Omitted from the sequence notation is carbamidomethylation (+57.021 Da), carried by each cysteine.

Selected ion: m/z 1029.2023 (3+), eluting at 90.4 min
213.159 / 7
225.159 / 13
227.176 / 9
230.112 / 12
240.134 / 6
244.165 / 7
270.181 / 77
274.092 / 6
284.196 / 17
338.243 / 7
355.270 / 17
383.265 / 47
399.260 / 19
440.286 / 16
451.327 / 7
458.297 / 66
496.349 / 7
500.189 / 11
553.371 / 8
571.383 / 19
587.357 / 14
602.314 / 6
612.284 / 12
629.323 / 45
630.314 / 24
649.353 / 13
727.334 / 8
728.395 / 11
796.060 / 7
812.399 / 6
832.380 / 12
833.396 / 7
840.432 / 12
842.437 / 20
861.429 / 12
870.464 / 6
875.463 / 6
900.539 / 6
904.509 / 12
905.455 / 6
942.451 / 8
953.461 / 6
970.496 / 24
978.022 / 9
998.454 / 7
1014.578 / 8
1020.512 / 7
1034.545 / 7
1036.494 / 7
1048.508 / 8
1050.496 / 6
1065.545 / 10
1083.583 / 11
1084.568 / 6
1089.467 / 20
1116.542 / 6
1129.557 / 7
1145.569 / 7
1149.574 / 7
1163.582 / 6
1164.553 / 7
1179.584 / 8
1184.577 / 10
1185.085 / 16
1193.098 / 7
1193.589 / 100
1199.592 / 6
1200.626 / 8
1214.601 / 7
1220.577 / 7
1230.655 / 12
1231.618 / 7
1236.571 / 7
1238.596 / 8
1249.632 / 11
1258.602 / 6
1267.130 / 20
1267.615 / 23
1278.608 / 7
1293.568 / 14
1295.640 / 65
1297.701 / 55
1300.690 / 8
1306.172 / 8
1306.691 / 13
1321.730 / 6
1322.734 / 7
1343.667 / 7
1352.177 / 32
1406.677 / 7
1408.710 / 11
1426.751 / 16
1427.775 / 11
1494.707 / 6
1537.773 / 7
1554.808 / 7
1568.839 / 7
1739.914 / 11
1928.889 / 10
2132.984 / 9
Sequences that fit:
1. GLVILGFPCNQFGKQEPGENSEILPTLK	high
Mods: only the fixed ones
Formula: C139H221N35O42S
Calculated mass: 3084.5954 Da
Explained intensity: 50%
Backbone bonds with an ion: 13 of 27
Source protein: Glutathione peroxidase 3 (GPX3, P22352)
Species: Homo sapiens
Measured neutral mass: 3084.585 Da
Residues the ladder does not order: G1-V3, P8-F12, G13-K14, P17-E19, S21-I23, P25-K28
Peak identities:
213.159: LV internal
227.176: IL internal
270.181: b3
284.196: ILG internal
355.270: a4
383.265: b4
440.286: y4-H2O
458.297: y4
496.349: b5
500.189: PCNQ internal
553.371: b6
571.383: y5
649.353: y12 2+
870.464: y16 2+
900.539: y8
1014.578: y9
1184.577: y21-H2O 2+
1185.085: y21-NH3 2+
1193.589: y21 2+
1258.602: y22-NH3 2+
1267.130: y22 2+
1295.640: y23 2+
1297.701: y12
1343.667: y24-NH3 2+
1352.177: y24 2+
1408.710: y25 2+
1426.751: y13
1537.773: y14-NH3
1554.808: y14
1739.914: y16

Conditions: This sample is of Homo sapiens origin. Experimental condition: material: lung tissue; clinical group: adjacent non-malignant lung tissue; method: nanoLC-MS/MS, Q Exactive Plus, data-dependent, label-free. Method used for fragmentation: HCD.